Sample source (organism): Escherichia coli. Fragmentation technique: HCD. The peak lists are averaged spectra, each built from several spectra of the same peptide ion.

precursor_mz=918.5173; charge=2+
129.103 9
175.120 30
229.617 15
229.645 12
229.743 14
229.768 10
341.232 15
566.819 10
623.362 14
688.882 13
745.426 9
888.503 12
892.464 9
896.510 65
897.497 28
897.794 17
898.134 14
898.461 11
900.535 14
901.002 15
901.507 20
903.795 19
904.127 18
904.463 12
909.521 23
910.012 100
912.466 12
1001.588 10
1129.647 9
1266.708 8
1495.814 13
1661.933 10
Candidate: ALRQTHQTPVIMLTAR (0.99)
Modified residues: none; Formula: C79H138N26O22S; Monoisotopic mass: 1835.0200 Da; Bond coverage: 10 of 15; Protein: Transcriptional regulatory protein CpxR (cpxR, P0AE88); Location: 65-80
Ion assignments: 910.012 [p-NH3++] | 175.120 [y1] | 909.521 [p-H2O++] | 341.232 [b3] | 900.535 [y8] | 623.362 [b11++] | 1495.814 [y13] | 688.882 [b12++] | 1661.933 [b15] | 1001.588 [y9] | 566.819 [b10++] | 1129.647 [y10] | 745.426 [b13++] | 1266.708 [y11]